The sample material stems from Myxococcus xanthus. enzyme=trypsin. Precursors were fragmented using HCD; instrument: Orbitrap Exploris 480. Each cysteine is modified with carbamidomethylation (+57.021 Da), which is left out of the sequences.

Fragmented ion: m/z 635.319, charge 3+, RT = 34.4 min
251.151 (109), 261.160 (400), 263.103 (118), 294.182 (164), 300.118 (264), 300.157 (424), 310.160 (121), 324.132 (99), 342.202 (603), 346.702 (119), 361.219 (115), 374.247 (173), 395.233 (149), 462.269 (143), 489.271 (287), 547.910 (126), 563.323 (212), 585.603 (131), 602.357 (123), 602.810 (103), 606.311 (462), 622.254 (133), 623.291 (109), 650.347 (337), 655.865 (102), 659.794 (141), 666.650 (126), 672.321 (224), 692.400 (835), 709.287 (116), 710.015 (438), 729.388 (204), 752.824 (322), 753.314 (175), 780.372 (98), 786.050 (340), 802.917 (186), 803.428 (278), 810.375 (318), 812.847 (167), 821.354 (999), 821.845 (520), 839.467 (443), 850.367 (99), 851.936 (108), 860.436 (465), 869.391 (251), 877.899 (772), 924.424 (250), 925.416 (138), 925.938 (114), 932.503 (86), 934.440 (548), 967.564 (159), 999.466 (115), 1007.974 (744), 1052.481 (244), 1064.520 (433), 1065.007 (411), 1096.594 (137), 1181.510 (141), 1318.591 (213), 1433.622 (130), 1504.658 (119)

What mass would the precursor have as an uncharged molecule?
Neutral mass = 3 × (m/z − 1.00728) = 1902.935 Da.

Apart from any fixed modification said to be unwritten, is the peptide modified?
No modification to report.

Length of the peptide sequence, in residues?
16 residues long.

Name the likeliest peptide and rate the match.
SPDFFDVEKFPSITFK
Match probability: 99%
Other possibilities: nothing close

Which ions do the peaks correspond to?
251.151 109 unknown
261.160 400 unknown
263.103 118 unknown
294.182 164 y2
300.118 264 b3
300.157 424 unknown
310.160 121 unknown
324.132 99 unknown
342.202 603 unknown
346.702 119 y6++
361.219 115 unknown
374.247 173 unknown
395.233 149 y3
462.269 143 unknown
489.271 287 unknown
547.910 126 unknown
563.323 212 unknown
585.603 131 unknown
602.357 123 unknown
602.810 103 unknown
606.311 462 y15+++
622.254 133 internal PDFFD
623.291 109 unknown
650.347 337 unknown
655.865 102 y11++
659.794 141 unknown
666.650 126 unknown
672.321 224 unknown
692.400 835 y6
709.287 116 b6
710.015 438 unknown
729.388 204 y12++
752.824 322 unknown
753.314 175 unknown
780.372 98 unknown
786.050 340 unknown
802.917 186 y13++
803.428 278 unknown
810.375 318 unknown
812.847 167 unknown
821.354 999 unknown
821.845 520 unknown
839.467 443 y7
850.367 99 unknown
851.936 108 y14-NH3++
860.436 465 y14++
869.391 251 unknown
877.899 772 unknown
924.424 250 unknown
925.416 138 unknown
925.938 114 unknown
932.503 86 unknown
934.440 548 unknown
967.564 159 y8
999.466 115 unknown
1007.974 744 unknown
1052.481 244 unknown
1064.520 433 unknown
1065.007 411 unknown
1096.594 137 y9
1181.510 141 unknown
1318.591 213 unknown
1433.622 130 unknown
1504.658 119 unknown
Likely also present: ALDILFILHADHEQNCSTTSVR (4+), giving b3 at 300.157, y3 at 361.219, y4 at 462.269, y6 at 650.347, y7 at 810.375, y8 at 924.424, y9 at 1052.481